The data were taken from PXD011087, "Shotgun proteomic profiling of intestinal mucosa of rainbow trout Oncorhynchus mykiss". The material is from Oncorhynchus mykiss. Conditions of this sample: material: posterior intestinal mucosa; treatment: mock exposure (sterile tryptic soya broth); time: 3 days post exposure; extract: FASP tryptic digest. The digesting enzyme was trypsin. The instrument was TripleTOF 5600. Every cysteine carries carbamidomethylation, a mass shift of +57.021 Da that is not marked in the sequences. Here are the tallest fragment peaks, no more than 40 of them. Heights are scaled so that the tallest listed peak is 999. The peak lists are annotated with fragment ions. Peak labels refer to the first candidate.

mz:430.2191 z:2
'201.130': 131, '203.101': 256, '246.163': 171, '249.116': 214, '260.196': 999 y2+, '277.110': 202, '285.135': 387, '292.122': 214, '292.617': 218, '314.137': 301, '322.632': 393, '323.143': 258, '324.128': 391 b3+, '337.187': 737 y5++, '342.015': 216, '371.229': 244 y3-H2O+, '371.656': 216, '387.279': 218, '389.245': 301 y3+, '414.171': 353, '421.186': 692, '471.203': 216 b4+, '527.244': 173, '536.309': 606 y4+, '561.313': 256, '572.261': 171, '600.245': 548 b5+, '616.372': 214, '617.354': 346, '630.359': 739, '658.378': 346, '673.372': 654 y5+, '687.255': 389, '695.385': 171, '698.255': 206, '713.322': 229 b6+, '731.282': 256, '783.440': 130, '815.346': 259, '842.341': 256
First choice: GEHFELK
Reliability: 0.98
Other possibilities: none found
Mods: none | Monoisotopic mass: 858.4236 Da | Intensity explained: 37% | Observed mass: 858.424 Da | Residues whose order the peaks leave open: G1-E2